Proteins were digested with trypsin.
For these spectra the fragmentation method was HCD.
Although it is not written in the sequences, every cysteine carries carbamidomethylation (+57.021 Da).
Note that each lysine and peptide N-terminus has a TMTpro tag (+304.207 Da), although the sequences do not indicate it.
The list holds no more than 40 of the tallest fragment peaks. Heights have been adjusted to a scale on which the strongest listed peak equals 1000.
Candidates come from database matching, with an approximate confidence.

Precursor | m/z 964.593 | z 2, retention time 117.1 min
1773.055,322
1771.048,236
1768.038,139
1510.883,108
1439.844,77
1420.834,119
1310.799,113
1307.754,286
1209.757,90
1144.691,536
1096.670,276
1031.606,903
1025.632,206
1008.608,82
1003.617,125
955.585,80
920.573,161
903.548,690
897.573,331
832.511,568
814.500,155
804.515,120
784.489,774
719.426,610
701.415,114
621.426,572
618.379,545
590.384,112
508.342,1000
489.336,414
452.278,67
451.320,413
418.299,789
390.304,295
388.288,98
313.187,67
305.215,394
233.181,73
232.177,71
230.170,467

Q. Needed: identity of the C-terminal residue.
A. K = lysine.

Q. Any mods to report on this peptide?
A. No, there is none to report.

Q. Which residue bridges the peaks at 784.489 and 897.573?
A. Delta = 113.084; match: leucine or isoleucine (L/I) (residue mass 113.084).

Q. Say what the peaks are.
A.
mz,ion
508.342,y2+
1031.606,b7+
418.299,b1+
784.489,y4+
903.548,b6+
719.426,b4+
621.426,y3+
832.511,b5+
618.379,b3+
1144.691,b8+
489.336,b2+
451.320,y1+
305.215,whole tag
897.573,y5+
390.304,a1+
1307.754,b9+
1096.670,y7+
1025.632,y6+
814.500,b5-H2O+
1003.617,a7+
804.515,a5+
1420.834,b10+
701.415,b4-H2O+
1310.799,y9+
590.384,a3+
1510.883,y11+
1209.757,y8+
1008.608,y6-NH3+
955.585,precursor-H2O++
1439.844,y10+
313.187,internal LAQ

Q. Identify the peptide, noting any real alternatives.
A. LAETLAQIYLGK
Match confidence: secure
Other possibilities: -

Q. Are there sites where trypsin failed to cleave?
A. No, none.

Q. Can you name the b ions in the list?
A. b1, b2, b3, b4, b5, b6, b7, b8, b9 and b10.

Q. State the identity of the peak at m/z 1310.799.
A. The ion y9+ accounts for m/z 1310.799: the last 9 residues (TLAQIYLGK), charge 1+.

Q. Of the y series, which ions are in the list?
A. y1, y2, y3, y4, y5, y6, y7, y8, y9, y10 and y11.